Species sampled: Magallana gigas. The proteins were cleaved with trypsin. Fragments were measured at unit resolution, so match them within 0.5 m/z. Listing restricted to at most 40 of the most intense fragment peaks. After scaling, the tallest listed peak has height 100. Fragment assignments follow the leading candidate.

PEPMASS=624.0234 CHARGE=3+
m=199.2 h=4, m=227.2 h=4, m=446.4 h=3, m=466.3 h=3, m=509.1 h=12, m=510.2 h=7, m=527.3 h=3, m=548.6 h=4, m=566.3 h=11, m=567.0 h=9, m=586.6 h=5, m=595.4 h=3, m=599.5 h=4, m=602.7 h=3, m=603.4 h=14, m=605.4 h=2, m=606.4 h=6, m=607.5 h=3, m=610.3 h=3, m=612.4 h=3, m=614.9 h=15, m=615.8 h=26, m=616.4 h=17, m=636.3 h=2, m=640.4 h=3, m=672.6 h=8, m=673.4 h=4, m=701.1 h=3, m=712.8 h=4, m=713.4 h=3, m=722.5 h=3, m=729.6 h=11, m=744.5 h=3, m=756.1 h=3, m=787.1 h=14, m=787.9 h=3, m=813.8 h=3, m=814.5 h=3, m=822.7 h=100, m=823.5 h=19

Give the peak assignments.
m/z 199.2: a2+
m/z 227.2: b2+
m/z 466.3: y4+
m/z 509.1: y10++
m/z 527.3: b5+
m/z 566.3: y11++
m/z 615.8: y12++
m/z 636.3: y6+
m/z 640.4: b6+
m/z 672.6: y13++
m/z 722.5: b7-NH3+
m/z 729.6: y14++
m/z 787.1: y15++
m/z 822.7: y16++

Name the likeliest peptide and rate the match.
1. LIADNLVDPLGIAVHPGR (prob. 99%)